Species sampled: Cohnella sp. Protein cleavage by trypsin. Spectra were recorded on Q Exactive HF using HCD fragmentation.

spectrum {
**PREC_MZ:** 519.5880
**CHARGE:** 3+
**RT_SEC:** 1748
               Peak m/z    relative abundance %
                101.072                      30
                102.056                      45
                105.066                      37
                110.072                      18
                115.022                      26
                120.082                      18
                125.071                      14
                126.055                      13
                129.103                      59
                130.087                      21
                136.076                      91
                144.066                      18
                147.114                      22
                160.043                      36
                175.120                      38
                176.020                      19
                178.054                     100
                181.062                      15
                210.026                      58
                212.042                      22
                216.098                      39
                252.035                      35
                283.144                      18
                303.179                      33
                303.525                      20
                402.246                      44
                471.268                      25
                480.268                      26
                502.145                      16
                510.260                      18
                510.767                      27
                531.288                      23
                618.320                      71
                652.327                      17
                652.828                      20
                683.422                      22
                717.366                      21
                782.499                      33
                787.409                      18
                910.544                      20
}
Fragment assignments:
* 101.072 = Q immonium
* 102.056 = E immonium
* 120.082 = F immonium
* 136.076 = Y immonium
* 175.120 = y1
* 283.144 = a2
* 303.179 = y3
* 402.246 = y4
* 531.288 = y5
* 618.320 = y6
Proposed sequence: YFRDQTQSEVAGR [high, 90%]
Calculated monoisotopic mass: 1555.7379 Da
Error: +2.7 ppm
Bond coverage: 5 of 12
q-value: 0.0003